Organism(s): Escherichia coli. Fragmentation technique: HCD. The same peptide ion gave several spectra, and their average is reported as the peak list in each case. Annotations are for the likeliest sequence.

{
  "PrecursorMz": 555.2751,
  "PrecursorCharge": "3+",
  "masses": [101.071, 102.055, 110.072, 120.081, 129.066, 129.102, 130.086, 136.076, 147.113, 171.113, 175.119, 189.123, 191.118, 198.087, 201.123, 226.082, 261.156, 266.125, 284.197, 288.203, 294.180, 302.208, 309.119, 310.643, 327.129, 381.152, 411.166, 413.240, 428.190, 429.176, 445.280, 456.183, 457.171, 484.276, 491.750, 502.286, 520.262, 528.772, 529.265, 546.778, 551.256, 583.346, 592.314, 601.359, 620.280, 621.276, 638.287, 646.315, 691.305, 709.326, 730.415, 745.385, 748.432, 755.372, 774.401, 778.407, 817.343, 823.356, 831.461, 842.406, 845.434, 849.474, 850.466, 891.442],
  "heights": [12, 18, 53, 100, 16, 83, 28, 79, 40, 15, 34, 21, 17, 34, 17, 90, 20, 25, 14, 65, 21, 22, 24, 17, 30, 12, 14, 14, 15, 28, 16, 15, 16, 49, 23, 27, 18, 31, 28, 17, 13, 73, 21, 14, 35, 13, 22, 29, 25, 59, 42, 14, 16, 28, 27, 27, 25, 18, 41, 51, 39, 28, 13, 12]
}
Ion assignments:
m/z 147.113: y1 +K
m/z 261.156: y2 +N
m/z 445.280: y4 +LA
m/z 592.314: y5 +M(ox)
m/z 755.372: y6 +Y
m/z 842.406: y7 +S
m/z 381.152: b3 +HEN
m/z 551.256: b5 +LG
m/z 638.287: b6 +S
m/z 709.326: b7 +A
m/z 129.102: y1-H2O
m/z 130.086: y1-NH3
m/z 778.407: y7-CH4SO
m/z 620.280: b6-H2O
m/z 310.643: b6-H2O(2+)
m/z 102.055: Imm-E
m/z 110.072: Imm-H
m/z 136.076: Imm-Y
m/z 621.276: b6-H2O isotope
Putative IDs:
1. HENLGSALSYM(ox)LANK, secure
PTMs: oxidation on M11
Chemical formula: C71H114N20O24S
Calculated mass: 1662.8036 Da
Matched intensity: 33%
Order not shown by the fragments: H1-N3, L4-G5, L12-A13